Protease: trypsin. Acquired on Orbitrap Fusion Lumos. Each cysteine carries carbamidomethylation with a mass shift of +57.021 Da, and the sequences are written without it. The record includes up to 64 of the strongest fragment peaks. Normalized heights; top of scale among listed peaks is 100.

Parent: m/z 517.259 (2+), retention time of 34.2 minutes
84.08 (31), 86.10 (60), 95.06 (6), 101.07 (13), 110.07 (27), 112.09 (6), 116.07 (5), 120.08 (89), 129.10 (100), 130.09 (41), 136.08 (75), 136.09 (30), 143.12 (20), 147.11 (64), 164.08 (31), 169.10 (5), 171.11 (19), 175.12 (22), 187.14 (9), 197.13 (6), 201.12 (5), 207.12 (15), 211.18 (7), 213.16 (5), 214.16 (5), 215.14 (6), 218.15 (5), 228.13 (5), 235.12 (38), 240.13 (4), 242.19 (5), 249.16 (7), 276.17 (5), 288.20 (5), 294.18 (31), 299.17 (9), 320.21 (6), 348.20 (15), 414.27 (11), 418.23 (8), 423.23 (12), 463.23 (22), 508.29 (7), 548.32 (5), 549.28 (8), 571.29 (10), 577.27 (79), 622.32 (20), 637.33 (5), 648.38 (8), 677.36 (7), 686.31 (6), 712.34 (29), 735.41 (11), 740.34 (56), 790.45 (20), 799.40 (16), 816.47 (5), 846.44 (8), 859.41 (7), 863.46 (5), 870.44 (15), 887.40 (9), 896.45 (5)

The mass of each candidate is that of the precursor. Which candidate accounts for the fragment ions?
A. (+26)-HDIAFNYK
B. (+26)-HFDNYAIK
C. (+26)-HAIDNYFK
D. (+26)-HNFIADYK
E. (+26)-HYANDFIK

(+26)-HAIDNYFK (C).

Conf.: 0.85
Labelled peaks: 84.08 immonium K-17, 86.10 immonium L/I, 110.07 immonium H, 120.08 immonium F, 129.10 y1-18, 130.09 y1-17, 136.08 immonium Y, 136.09 a1, 147.11 y1, 164.08 b1, 207.12 a2, 235.12 b2, 276.17 y2-18, 294.18 y2, 320.21 a3, 348.20 b3, 463.23 b4, 549.28 a5, 571.29 y4, 577.27 b5, 686.31 y5, 712.34 a6, 740.34 b6, 799.40 y6, 859.41 a7, 870.44 y7, 887.40 b7